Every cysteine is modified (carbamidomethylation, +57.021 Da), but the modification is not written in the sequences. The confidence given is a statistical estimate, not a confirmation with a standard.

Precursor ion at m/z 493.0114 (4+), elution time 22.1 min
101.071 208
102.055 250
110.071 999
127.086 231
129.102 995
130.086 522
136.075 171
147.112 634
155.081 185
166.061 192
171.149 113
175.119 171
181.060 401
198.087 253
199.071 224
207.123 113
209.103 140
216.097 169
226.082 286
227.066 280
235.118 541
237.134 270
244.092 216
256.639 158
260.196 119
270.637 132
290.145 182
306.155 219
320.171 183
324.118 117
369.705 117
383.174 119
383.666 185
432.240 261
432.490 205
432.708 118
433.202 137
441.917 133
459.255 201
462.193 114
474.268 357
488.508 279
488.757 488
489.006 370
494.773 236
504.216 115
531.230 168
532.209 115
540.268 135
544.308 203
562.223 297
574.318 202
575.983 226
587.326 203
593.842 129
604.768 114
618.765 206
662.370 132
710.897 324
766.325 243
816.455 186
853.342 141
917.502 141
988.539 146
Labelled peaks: 147.11 (y1 +K), 260.20 (y2 +L), 574.32 (y5 +ENA), 816.46 (y8 +GGK), 917.50 (y9 +T), 459.26 (y9(2+)), 988.54 (y10 +A), 494.77 (y10(2+)), 544.31 (y11(2+) +V), 593.84 (y12(2+) +V), 662.37 (y13(2+) +H), 441.92 (y13(3+)), 710.90 (y14(2+) +P), 474.27 (y14(3+)), 575.98 (y17(3+) +PAH), 432.24 (y17(4+)), 244.09 (b2 +QD), 129.10 (y1-H2O), 130.09 (y1-NH3), 226.08 (b2-H2O), 227.07 (b2-NH3), 324.12 (b3-NH3), 531.23 (b5-H2O), 532.21 (b5-NH3), 766.33 (b7-NH3), 383.17 (b7-H2O(2+)), 383.67 (b7-NH3(2+)), 432.71 (b8-H2O(2+)), 433.20 (b8-NH3(2+)), 101.07 (a1), 216.10 (a2), 488.51 (precursor-H2O(4+)), 488.76 (precursor-NH3(4+)), 207.12 (internal HP-CO), 209.10 (internal AH), 235.12 (internal HP), 237.13 (internal HV), 306.16 (internal PAH), 540.27 (internal PAHPH), 102.06 (Imm-E), 110.07 (Imm-H), 432.49 (y17(4+) M+1), 489.01 (precursor-NH3(4+) M+1)
Match: QDPAHPHVVATGGKENALK
Confidence in the match: very high
Modifications: none | Chemical formula: C85H137N27O27 | Theoretical neutral mass: 1968.0177 Da | Error: -0.6 ppm | Matched intensity: 75% | Species: Homo sapiens | Neutral mass: 1968.016 Da | Order taken from the database: Q1-D2, P3-H5, G12-K14, E15-A17

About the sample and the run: Species of origin: Homo sapiens. Sample conditions: method: strong cation exchange fractionation; extract: strong cation exchange peptide fraction; fraction: SCX fraction X. Digestion was done with trypsin. How were the ions fragmented? By HCD.